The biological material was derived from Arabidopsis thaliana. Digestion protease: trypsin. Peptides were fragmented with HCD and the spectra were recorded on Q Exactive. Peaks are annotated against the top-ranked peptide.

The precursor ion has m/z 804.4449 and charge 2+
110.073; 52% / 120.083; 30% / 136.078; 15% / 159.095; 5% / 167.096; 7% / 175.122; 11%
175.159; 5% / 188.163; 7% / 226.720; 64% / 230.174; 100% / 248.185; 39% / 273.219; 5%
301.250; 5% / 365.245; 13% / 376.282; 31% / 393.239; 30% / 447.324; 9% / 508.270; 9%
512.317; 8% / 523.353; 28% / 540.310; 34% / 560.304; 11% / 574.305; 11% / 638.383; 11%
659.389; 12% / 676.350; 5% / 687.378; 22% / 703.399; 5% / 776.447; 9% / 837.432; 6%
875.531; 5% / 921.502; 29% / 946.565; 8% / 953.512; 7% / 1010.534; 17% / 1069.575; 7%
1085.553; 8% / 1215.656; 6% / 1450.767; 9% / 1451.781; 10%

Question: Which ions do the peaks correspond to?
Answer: y1 +K[TMT6plex] = 376.282 | y2 +F = 523.353 | y3 +D = 638.383 | y6 +PAD = 921.502 | y8 +FF = 1215.656 | b1 +[TMT6plex]-Y = 393.239 | b2 +F = 540.310 | b3 +F = 687.378 | a1 = 365.245 | a2 = 512.317 | a3 = 659.389 | imm(F) = 120.083 | imm(Y) = 136.078 | whole tag = 230.174

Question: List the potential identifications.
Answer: {"[TMT6plex]-YFFPADDFK[TMT6plex]": "high, 99%"}
Probable co-eluting peptide: [TMT6plex]-YDIGAGFGHFGIAVDDVAK[TMT6plex], 3+, precursor 804.11. Ions: y2 = 447.324 | b2 = 508.270 | y5 = 776.447 | y6 = 875.531 | y7 = 946.565 | b7 = 953.512 | b8 = 1010.534